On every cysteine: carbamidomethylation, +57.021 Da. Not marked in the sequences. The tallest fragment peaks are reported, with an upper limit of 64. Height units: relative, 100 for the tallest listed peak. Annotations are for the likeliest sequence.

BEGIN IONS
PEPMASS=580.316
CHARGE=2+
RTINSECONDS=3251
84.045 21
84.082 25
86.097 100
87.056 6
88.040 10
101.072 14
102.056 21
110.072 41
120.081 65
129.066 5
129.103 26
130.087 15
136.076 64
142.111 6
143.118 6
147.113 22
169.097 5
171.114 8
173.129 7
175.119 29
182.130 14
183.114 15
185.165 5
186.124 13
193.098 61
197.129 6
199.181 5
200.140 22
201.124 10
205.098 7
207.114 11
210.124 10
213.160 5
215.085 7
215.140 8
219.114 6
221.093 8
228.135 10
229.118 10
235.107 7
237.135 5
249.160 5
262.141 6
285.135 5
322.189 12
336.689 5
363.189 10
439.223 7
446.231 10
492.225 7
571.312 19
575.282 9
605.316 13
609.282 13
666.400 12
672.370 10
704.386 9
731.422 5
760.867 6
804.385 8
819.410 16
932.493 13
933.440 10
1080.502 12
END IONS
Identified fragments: 147.113 y1, 262.141 y2, 363.189 y3, 492.225 y4, 605.316 y5, 704.386 y6, 819.410 y7, 932.493 y8, 228.135 b2, 129.103 y1-H2O, 130.087 y1-NH3, 210.124 b2-H2O, 439.223 b4-NH3, 101.072 a1, 200.140 a2, 571.312 precursor-H2O 2+, 84.045 imm(E-H2O), 84.082 imm(K-NH3), 86.097 imm(L/I), 88.040 imm(D), 102.056 imm(E)
ID: QVIDVLETDK (confidence 99%)
PTMs: none
Formula: C50H86N12O19
Share of listed intensity explained: 41%
Backbone bonds with an ion: 8 of 9
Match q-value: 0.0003
From protein: Nucleobindin-2 (NUCB2, P80303)
Location: 60-69

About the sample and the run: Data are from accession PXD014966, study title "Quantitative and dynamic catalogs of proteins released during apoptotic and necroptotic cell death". Taxon: Homo sapiens. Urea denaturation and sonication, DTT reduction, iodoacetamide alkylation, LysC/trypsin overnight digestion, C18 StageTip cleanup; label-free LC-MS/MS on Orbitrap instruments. Conditions of this sample: time: 1 h; method: label-free. Cleavage enzyme: trypsin. Spectra were acquired by HCD fragmentation.